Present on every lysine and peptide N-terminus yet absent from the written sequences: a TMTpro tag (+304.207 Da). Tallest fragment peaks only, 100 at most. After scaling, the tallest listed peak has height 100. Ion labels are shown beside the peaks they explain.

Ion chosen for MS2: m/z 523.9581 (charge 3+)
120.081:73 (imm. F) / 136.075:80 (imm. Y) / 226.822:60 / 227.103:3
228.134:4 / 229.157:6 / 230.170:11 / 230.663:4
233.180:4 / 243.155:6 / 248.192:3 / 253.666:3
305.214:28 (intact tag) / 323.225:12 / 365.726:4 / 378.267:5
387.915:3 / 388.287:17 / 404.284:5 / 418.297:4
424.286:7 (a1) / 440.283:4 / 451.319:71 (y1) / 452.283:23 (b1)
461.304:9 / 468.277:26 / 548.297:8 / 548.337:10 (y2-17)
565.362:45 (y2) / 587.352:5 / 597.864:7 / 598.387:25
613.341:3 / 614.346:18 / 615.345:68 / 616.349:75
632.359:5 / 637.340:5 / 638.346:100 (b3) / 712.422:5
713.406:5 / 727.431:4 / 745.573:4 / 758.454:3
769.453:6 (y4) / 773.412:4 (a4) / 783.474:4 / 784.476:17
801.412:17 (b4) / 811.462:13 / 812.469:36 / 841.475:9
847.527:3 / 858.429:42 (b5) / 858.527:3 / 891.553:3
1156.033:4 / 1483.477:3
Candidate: FADYGFNK [0.98]
PTMs: only the fixed ones | Calculated monoisotopic mass: 1568.8484 Da | Share of listed intensity explained: 49% | Bonds covered: 6 of 7 | Protein match: DNA polymerase III subunit alpha (dnaE, Q6MLD4) | Residues: 753-760 | Precursor neutral mass: 1568.852 Da

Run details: The sample was taken from Bdellovibrio bacteriovorus HD100. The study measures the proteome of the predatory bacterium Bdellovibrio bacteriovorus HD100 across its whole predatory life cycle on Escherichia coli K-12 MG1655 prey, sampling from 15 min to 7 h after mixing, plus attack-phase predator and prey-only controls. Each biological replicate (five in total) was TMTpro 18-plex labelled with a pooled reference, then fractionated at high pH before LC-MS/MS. Protease used: trypsin. Run on Orbitrap Fusion Lumos.